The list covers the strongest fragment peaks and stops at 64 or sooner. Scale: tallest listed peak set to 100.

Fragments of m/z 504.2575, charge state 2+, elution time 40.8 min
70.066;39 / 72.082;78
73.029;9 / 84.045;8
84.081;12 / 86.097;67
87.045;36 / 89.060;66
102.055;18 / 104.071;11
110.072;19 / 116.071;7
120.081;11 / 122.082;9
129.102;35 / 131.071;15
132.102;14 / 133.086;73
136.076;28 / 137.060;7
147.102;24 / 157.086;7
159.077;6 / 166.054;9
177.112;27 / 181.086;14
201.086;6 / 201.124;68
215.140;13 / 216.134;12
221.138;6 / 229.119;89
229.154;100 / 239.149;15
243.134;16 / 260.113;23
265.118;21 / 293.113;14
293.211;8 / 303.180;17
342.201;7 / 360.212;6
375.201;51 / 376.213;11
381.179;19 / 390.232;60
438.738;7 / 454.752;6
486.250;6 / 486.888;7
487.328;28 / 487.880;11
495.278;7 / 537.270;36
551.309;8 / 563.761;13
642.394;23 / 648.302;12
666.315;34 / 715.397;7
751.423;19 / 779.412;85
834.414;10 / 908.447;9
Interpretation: VEIEGVSKM(+15.99) (near certain)
PTMs: oxidation on M9
Chemical formula: C42H74N10O16S
Monoisotopic mass: 1006.5005 Da
Precursor mass error: -0.1 ppm
Bond coverage: 6 of 8
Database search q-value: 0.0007
Protein's organism: Homo sapiens
Peak identities:
immonium V 72.082
immonium E-H2O 84.045
immonium K-NH3 84.081
immonium L/I 86.097
immonium E 102.055
y1 166.054
a2 201.124
b2 229.119
b3 342.201
y3 381.179
y5 537.270
y6-H2O 648.302
y6 666.315
y7-CH4SO 715.397
y7 779.412
y8 908.447

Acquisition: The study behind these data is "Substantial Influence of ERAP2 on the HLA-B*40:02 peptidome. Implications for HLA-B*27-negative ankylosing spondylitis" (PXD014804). The sample was sourced from Homo sapiens. Conditions of this sample: strain: HMy2.C1R transfected with HLA-B*40:02; material: B lymphoblastoid cells; extract: HLA class I-bound peptides (W6/32 immunoaffinity, acid elution). The spectra come from peptides that were not subjected to protease digestion. The instrument was Q Exactive, and the fragmentation method was HCD.